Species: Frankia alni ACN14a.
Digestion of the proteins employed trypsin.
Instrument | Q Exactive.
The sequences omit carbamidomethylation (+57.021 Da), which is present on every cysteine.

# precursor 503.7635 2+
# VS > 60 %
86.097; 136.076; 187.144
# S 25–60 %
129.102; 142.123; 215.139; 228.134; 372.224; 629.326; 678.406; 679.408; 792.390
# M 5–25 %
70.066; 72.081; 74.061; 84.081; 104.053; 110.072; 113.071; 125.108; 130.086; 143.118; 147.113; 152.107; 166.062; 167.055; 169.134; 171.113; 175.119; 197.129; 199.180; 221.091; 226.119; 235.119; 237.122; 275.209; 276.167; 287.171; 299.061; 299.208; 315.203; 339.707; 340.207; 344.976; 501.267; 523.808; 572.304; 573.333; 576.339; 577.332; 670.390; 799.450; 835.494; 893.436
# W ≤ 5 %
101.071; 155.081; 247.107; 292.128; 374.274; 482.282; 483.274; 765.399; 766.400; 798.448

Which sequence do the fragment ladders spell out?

The neutral mass is 1005.512 Da for the 2+ precursor at m/z 503.7635.

y series, reading in from the C-terminus, initial value water plus a proton (19.018):
y1 147.113: +128.095 = K
y3 315.203: +168.090 = a gap consistent with A + P
y4 372.224: +57.021 = G
y5 501.267: +129.043 = E
y6 572.304: +71.037 = A
y7 629.326: +57.022 = G
y8 792.390: +163.064 = Y
y9 893.436: +101.046 = T
Mass difference, last y ion to MH+: 113.08 = L/I

These singly charged ions give only part of the sequence: LTYGAEG[168.090]K. L stands for leucine or isoleucine, which have the same mass.

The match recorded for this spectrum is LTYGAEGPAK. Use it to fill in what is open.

168.090 Da is PA, whose residues add up to 168.090.
The whole peptide comes to 1005.513 Da, against 1005.512 measured.

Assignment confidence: 99%
Labelled peaks: 70.066 immonium P, 74.061 immonium T, 84.081 immonium K-NH3, 86.097 immonium L/I, 129.102 y1-H2O, 130.086 y1-NH3, 136.076 immonium Y, 147.113 y1, 155.081 internal GP, 187.144 a2, 197.129 b2-H2O, 215.139 b2, 221.091 internal YG, 226.119 internal GPA, 292.128 internal YGA, 315.203 y3, 372.224 y4, 501.267 y5, 572.304 y6, 629.326 y7, 792.390 y8, 893.436 y9
Further peaks fit a co-eluting peptide: LRELTGAGMSDVKK [z=3] - 275.209 y2, 374.274 y3, 576.339 y5, 670.390 b6, 798.448 b8